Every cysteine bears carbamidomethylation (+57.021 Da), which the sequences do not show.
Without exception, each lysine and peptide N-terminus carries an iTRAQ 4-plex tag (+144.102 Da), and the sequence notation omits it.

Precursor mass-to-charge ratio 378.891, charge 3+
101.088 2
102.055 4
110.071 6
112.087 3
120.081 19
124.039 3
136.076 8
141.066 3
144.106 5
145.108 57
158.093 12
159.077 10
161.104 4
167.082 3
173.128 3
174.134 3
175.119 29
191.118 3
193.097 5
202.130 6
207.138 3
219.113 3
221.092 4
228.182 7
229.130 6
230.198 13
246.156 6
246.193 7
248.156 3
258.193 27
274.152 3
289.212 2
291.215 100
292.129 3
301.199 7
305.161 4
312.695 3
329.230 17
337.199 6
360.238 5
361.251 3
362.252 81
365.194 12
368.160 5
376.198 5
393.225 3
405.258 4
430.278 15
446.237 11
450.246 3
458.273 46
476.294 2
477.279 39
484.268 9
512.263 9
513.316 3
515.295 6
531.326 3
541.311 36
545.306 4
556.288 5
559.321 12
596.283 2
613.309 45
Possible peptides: {"IAETVDAK": "99%"}
Calculated mass: 1133.6536 Da | Share of listed intensity explained: 58% | Backbone bonds with an ion: 7 of 7 | Protein's organism: Mus musculus | Observed mass: 1133.651 Da | Order not shown by the fragments: none
Fragment matches: 291.215 = y1; 362.252 = y2; 477.279 = y3; 258.193 = b1; 329.230 = b2; 458.273 = b3; 559.321 = b4; 541.311 = b4-H2O; 230.198 = a1; 430.278 = a3; 531.326 = a4; 102.055 = imm(E); 145.108 = intact tag

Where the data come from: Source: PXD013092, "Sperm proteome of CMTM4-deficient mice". Sampled organism(s): Mus musculus. Experimental condition: material: sperm; itraq mix: Cmtm4 knockout and wild type. Peptides were generated by digestion with trypsin. The spectra were recorded on Q Exactive.